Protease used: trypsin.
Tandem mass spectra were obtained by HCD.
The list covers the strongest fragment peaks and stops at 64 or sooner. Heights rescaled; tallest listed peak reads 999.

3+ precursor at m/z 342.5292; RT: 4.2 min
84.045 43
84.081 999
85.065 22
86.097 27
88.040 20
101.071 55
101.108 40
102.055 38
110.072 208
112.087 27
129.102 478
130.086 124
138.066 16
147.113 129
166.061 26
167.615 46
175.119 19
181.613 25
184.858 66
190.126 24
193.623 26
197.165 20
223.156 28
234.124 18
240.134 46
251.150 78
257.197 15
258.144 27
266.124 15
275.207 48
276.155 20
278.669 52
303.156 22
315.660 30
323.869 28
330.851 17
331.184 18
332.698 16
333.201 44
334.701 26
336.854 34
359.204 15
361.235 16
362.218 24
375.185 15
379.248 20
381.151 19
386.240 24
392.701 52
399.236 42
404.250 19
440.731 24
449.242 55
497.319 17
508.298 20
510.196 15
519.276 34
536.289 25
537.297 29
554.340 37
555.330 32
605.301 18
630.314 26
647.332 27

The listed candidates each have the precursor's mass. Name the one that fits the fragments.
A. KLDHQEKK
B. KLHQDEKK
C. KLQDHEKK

Selected: B, KLHQDEKK.

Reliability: confident, 99%
Interpreted peaks:
* 84.045 = imm(E-H2O)
* 84.081 = imm(K-NH3)
* 86.097 = imm(L/I)
* 88.040 = imm(D)
* 101.071 = imm(Q)
* 101.108 = a1
* 102.055 = imm(E)
* 110.072 = imm(H)
* 129.102 = y1-H2O
* 130.086 = y1-NH3
* 147.113 = y1
* 181.613 = b3-NH3^2
* 190.126 = b3^2
* 193.623 = y3-H2O^2
* 257.197 = y2-H2O
* 275.207 = y2
* 303.156 = b5-NH3^2
* 315.660 = y5-NH3^2
* 336.854 = precursor-NH3^3
* 361.235 = b3-H2O
* 362.218 = b3-NH3
* 379.248 = b3
* 381.151 = int. HQD
* 386.240 = y3-H2O
* 392.701 = y6^2
* 404.250 = y3
* 440.731 = y7-NH3^2
* 449.242 = y7^2
* 510.196 = int. HQDE
* 519.276 = y4
* 605.301 = b5-NH3
* 630.314 = y5-NH3
* 647.332 = y5